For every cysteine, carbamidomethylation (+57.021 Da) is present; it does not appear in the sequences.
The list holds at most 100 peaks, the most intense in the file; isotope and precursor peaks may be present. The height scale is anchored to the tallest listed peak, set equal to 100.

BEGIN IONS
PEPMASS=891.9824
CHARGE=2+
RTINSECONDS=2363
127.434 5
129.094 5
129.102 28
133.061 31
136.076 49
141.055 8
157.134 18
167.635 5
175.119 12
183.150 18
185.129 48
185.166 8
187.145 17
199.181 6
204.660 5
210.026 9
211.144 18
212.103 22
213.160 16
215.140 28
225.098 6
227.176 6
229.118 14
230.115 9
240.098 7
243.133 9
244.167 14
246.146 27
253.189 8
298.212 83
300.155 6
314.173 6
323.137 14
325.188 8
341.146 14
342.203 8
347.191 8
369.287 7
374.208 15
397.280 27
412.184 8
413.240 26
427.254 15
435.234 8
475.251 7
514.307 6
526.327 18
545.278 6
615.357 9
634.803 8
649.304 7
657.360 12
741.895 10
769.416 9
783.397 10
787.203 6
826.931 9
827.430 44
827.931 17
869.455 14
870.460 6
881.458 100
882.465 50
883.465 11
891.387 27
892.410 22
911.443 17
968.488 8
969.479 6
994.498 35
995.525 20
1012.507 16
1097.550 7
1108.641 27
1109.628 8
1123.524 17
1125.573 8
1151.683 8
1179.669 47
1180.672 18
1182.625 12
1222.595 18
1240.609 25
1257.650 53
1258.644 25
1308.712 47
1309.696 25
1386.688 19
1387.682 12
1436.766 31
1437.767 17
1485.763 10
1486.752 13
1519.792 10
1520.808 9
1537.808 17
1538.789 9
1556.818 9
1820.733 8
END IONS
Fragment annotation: 133.061 [y1], 157.134 [a2], 185.129 [b2], 229.118 [y2-NH3], 246.146 [y2], 298.212 [b3], 314.173 [int(ELA)], 342.203 [int(IVE)], 347.191 [y3], 369.287 [a4], 397.280 [b4], 475.251 [y4], 526.327 [b5], 769.416 [b14 2+], 1108.641 [b10], 1151.683 [a11], 1179.669 [b11], 1180.672 [b11 iso1], 1240.609 [y11-NH3], 1257.650 [y11], 1258.644 [y11 iso1], 1308.712 [b12], 1386.688 [y12], 1387.682 [y12 iso1], 1436.766 [b13], 1437.767 [b13 iso1], 1485.763 [y13], 1519.792 [b14-H2O], 1520.808 [b14-H2O iso1], 1537.808 [b14]
Likeliest peptide: ALIVEPSRELAEQTLN, almost certain
Modifications: none
Calculated mass: 1781.9523 Da
Mass error: -1.2 ppm
Bond coverage: 10 of 15
Protein match: ATP-dependent RNA helicase DDX1 (DDX1, Q92499)
Taxon: Homo sapiens
Cleavage: one end was not made by the enzyme
Stretches of unproven order: A1-L2, P6-L10

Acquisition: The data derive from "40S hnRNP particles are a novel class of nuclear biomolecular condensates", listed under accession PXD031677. Biological source: Homo sapiens. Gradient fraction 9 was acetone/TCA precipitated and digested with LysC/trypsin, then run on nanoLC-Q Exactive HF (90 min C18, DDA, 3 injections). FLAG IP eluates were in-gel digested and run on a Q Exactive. Digestion was done with trypsin.